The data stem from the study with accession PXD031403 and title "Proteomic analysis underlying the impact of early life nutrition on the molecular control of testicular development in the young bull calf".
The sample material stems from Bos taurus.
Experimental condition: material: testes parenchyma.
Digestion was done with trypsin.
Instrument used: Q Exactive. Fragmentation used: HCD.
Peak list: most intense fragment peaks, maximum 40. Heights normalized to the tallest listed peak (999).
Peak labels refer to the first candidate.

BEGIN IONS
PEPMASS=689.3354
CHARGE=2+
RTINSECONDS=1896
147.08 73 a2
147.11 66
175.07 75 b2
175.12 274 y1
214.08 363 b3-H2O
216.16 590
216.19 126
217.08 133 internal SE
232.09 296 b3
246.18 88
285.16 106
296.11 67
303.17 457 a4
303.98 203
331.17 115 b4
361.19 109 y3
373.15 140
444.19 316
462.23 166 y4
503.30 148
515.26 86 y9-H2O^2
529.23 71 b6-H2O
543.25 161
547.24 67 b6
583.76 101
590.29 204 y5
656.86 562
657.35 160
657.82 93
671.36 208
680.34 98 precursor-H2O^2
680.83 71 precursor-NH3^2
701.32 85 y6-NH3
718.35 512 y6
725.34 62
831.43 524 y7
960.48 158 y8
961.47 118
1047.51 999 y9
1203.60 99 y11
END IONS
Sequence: SSGVSEIQQTADR
Est. probability: 0.99
Alternative assignments: none in contention
Modified residues: none
Chemical formula: C54H92N18O24
Calculated monoisotopic mass: 1376.6532 Da
Precursor error: +2.2 ppm
Matched intensity: 60%
Organism: Bos taurus
Neutral mass: 1376.656 Da
Cleavage: one end was not made by the enzyme
Order not fixed by the main ion series: A11-D12